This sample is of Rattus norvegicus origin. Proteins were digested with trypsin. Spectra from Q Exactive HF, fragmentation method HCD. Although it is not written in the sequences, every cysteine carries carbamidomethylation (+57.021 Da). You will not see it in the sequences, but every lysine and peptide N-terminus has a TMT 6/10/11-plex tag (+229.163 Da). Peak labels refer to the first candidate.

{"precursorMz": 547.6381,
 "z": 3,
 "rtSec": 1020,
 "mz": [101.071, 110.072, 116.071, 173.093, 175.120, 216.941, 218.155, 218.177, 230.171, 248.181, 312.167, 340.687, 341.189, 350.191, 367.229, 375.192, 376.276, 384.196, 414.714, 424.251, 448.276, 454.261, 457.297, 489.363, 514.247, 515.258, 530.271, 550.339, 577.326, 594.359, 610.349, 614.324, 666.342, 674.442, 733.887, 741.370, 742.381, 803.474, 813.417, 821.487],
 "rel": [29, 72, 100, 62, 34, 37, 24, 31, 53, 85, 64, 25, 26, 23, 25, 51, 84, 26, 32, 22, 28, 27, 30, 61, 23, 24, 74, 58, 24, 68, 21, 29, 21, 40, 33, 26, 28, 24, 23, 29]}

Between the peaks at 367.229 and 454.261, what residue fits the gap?
The interval measures 87.032 and matches serine (S), residue mass 87.032.

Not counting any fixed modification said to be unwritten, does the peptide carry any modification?
No modifications to list.

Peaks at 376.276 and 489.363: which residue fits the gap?
Peak-to-peak difference 113.087; matches leucine or isoleucine (L/I), residue mass 113.084.

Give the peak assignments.
376.276 is y1 +K, 489.363 is y2 +L, 674.442 is y4 +GQ, 367.229 is b1 +H, 454.261 is b2 +S, 666.342 is b4 +PD, 384.196 is b5++ +T, 375.192 is b5-H2O++, 101.071 is immonium Q, 110.072 is immonium H, 230.171 is intact tag

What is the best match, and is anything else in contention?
{"HSPDTAEGQLK": "99%"}
Likely co-fragmented peptide: AFHNEAQVNPER [z=3] - 175.120 is y1, 448.276 is b2, 515.258 is y4, 614.324 is y5, 742.381 is y6, 813.417 is y7